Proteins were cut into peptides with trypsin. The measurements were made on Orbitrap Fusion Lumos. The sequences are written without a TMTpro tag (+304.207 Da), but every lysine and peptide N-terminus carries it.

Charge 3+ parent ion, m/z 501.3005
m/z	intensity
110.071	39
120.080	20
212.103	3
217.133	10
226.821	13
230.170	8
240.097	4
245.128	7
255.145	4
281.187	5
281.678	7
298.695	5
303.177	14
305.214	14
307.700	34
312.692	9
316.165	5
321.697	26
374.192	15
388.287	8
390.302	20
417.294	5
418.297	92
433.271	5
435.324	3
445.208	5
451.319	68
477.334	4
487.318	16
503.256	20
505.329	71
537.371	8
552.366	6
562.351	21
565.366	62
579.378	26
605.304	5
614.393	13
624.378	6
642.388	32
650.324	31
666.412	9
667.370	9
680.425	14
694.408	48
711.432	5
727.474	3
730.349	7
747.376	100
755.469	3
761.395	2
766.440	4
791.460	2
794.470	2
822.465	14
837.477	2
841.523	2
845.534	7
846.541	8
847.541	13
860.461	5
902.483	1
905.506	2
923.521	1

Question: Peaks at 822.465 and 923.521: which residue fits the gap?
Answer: Spacing 101.056 -> threonine (T), residue mass 101.048.

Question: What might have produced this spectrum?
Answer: LFEQTQK
Est. probability: 98%
Alternatives: none

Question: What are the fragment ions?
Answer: 418.297 [b1]; 451.319 [y1]; 565.366 [b2]; 694.408 [b3]; 579.378 [y2]; 562.351 [y2-NH3]; 120.080 [F immonium]; 390.302 [a1]; 305.214 [whole tag]; 822.465 [b4]; 680.425 [y3]; 666.412 [a3]; 537.371 [a2]; 281.678 [y2-NH3(2+)]; 791.460 [y4-NH3]; 794.470 [a4]; 905.506 [b5-H2O]; 923.521 [b5]
Further peaks fit a co-eluting peptide: LSHLPFAEQR [z=3] - 303.177 [y2]; 503.256 [y4]; 505.329 [b2]; 642.388 [b3]; 650.324 [y5]; 747.376 [y6]; 755.469 [b4]; 860.461 [y7]